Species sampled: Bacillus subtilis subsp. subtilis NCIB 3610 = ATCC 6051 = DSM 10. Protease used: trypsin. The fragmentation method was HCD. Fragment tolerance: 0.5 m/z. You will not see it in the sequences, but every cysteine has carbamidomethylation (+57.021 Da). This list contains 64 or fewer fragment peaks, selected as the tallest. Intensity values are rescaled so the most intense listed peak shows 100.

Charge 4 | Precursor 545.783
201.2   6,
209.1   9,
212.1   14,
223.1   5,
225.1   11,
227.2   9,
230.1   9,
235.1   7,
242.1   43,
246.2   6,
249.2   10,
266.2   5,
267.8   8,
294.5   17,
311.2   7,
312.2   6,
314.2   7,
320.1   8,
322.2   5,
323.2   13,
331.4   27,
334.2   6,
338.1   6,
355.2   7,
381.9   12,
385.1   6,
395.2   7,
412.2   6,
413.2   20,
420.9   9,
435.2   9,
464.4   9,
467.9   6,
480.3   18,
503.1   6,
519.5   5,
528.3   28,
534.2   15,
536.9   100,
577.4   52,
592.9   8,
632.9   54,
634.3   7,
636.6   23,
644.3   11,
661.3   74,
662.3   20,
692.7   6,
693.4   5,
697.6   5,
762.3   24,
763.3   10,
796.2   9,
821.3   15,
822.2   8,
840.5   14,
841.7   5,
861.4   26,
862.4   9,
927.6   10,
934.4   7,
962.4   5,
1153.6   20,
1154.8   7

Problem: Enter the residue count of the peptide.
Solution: Its length is 19 residues.

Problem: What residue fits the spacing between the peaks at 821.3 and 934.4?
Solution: The peaks are 113.1 apart, matching leucine or isoleucine (L/I) with residue mass 113.1.

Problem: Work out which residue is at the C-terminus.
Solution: K = lysine.

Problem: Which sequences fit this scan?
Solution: AHNPNVYLSSYIGFHPHVK
Confidence: 0.99

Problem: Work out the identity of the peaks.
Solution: {"y2": 246.2, "y4": 480.3, "y7": 821.3, "y8": 934.4, "y8^2": 467.9, "y10^2": 592.9, "y11^2": 636.6, "y12^2": 692.7, "b2": 209.1, "b3": 323.2, "b5": 534.2, "b5^2": 267.8, "b7": 796.2, "y7 M+1": 822.2}

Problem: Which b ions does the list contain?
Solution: b2, b3, b5 and b7.

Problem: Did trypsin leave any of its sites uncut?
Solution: No site was missed.